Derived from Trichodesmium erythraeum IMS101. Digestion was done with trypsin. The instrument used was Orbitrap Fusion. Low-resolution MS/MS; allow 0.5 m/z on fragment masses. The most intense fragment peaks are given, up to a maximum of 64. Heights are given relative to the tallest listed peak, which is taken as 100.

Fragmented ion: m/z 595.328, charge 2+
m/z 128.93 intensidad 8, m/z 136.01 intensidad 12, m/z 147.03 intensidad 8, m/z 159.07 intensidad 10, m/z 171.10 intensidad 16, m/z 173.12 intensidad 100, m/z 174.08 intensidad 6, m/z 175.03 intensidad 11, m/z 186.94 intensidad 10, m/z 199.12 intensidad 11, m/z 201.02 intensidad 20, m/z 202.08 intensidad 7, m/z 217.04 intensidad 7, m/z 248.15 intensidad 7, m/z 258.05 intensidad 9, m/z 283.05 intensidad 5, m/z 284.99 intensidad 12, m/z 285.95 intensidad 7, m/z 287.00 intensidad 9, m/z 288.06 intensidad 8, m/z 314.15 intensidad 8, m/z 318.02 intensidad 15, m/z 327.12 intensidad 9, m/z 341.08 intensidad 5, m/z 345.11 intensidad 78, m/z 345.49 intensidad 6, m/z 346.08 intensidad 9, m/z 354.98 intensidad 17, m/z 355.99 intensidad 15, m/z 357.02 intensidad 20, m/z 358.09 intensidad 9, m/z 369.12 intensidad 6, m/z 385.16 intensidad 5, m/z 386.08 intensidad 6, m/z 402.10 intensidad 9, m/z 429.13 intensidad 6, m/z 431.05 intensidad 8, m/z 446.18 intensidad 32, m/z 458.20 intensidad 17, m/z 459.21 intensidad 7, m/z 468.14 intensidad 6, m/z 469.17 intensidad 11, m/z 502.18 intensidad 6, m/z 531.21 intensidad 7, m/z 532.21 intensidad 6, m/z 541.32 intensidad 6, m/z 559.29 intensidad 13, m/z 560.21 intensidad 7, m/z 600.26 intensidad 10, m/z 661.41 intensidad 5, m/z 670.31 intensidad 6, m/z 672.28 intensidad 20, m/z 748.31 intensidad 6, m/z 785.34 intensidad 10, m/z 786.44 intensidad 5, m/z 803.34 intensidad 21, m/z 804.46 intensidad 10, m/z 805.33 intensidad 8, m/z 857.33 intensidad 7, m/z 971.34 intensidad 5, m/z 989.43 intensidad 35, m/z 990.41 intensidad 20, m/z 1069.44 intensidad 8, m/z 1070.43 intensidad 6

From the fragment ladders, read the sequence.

Charge 2+ and m/z 595.328 put the neutral mass of the precursor at 1188.641 Da.

y ladder from the C-terminus, baseline water + proton = 19.018:
y1 147.03: +128.01 = K/Q
y2 248.15: +101.12 = T
y3 345.11: +96.96 = P
y4 446.18: +101.07 = T
y5 559.29: +113.11 = L/I
y6 672.28: +112.99 = L/I
y7 803.34: +131.06 = M
y ion 989.43: +186.09 = possibly W, or A + D, or E + G, or S + V
Subtract the last y ion from the whole peptide (MH+): 200.22 = possibly A + E, or L/I + S, or T + V

b ions: N-terminus first, starting mass one proton (1.007):
b2 201.02: +200.01 = possibly A + E, or L/I + S, or T + V
b3 258.05: +57.03 = G

Across the two ladders, b 258.05 to the complement of y 803.34: 129.27 = E

These singly charged ions give only part of the sequence: (200.01 Da)GEMLLTPT(K/Q). Any L could be I.

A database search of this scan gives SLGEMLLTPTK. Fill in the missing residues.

- SL: calculated 200.116, observed 200.01
Peptide mass: 1188.642 Da (calculated).

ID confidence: 99%
Assignments: 128.93 [y1-H2O+], 147.03 [y1+], 173.12 [a2+], 201.02 [b2+], 248.15 [y2+], 258.05 [b3+], 327.12 [y3-H2O+], 345.11 [y3+], 369.12 [b4-H2O+], 402.10 [y7++], 429.13 [y4-NH3+], 446.18 [y4+], 541.32 [y5-H2O+], 559.29 [y5+], 672.28 [y6+], 785.34 [y7-H2O+], 803.34 [y7+], 804.46 [y7+ M+1], 971.34 [y9-H2O+], 989.43 [y9+], 990.41 [y9+ M+1]